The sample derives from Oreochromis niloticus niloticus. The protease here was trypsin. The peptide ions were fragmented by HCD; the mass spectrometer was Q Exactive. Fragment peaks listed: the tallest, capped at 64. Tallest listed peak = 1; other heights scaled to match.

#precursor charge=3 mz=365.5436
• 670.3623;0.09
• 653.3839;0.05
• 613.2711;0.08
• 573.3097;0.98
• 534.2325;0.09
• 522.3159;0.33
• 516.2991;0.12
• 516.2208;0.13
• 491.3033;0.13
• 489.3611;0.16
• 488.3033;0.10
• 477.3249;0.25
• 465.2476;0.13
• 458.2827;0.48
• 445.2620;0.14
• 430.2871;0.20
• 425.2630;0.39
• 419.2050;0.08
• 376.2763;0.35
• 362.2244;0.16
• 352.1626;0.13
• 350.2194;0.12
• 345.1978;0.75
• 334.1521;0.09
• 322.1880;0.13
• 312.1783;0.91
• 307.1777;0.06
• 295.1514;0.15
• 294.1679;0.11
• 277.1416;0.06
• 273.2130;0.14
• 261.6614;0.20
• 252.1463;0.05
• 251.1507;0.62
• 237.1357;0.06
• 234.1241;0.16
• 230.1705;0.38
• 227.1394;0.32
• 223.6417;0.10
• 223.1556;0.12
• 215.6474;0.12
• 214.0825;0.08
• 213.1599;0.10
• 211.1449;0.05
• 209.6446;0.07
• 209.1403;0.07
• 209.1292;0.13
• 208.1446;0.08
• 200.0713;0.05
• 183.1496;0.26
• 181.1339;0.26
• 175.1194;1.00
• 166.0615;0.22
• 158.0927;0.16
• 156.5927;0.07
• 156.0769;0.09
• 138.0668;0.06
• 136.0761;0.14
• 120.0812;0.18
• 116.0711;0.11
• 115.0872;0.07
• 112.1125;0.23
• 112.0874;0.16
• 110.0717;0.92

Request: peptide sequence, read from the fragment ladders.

The precursor m/z of 365.5436 at charge 3+ translates to a neutral mass of 1093.609 Da.

y ladder (C-terminus first), start = water + proton (19.018):
y1 175.1194: +156.1016 = R
y2 312.1783: +137.0589 = H
y3 425.2630: +113.0847 = L/I
y4 522.3159: +97.0529 = P
From the last y ion to the intact peptide (MH+): 572.30 = an unresolved gap

Beginning at a proton (1.007), read the b ions from the N-terminus:
b1 345.1978: +344.1905 = D with the terminal +229.16
b2 458.2827: +113.0849 = L/I
b3 573.3097: +115.0270 = D
b4 670.3623: +97.0526 = P
MH+ minus water minus the last b ion: 406.24 = an unresolved gap

(tmt)-DIDPIHR is the matched peptide, and its calculated mass is 1093.608 Da. The steps do not tell L from I, so the letters chosen there are not shown by the ladders.

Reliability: 0.99
Fragment assignments: 110.0717 is imm H, 112.0874 is imm R-NH3, 156.5927 is y2++, 158.0927 is y1-NH3, 175.1194 is y1, 183.1496 is internal PI-CO, 211.1449 is internal PI, 223.1556 is internal IH-CO, 230.1705 is whole tag, 251.1507 is internal IH, 261.6614 is y4++, 294.1679 is y2-H2O, 295.1514 is y2-NH3, 312.1783 is y2, 345.1978 is b1, 425.2630 is y3, 430.2871 is a2, 458.2827 is b2, 522.3159 is y4, 573.3097 is b3, 670.3623 is b4